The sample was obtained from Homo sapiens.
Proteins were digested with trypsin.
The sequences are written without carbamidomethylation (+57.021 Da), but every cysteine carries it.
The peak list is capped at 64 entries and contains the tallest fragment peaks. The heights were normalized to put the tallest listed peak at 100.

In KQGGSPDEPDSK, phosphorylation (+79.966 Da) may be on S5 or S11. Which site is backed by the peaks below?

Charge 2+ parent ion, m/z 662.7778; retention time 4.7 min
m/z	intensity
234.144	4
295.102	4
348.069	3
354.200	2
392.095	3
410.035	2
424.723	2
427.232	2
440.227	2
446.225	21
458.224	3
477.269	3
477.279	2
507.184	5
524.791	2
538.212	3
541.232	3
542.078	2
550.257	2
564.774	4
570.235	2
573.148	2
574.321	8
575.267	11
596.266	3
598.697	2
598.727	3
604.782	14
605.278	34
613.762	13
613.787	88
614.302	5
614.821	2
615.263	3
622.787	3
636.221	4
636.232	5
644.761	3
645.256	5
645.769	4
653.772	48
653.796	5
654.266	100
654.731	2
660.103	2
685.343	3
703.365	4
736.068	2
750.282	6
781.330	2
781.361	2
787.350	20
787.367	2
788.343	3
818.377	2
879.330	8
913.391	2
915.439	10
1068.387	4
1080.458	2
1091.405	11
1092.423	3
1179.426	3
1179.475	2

y(4) at 446.225, y(7) at 787.350 and b(10) at 1091.405 will fit S5 but will not fit S11. With the modification at S5, the peptide reads KQGGS[Phospho]PDEPDSK.

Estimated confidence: 99%
Assignments: 234.144 y(2); 446.225 y(4); 575.267 y(5); 787.350 y(7); 1068.387 y(10); 598.727 y(11)^2; 750.282 b(7); 879.330 b(8); 1091.405 b(10); 913.391 y(9)-98; 1179.426 y(11)-17; 440.227 b(5)-98; 1080.458 b(11)-98; 613.787 p-98^2; 653.772 p-18^2; 654.266 p-17^2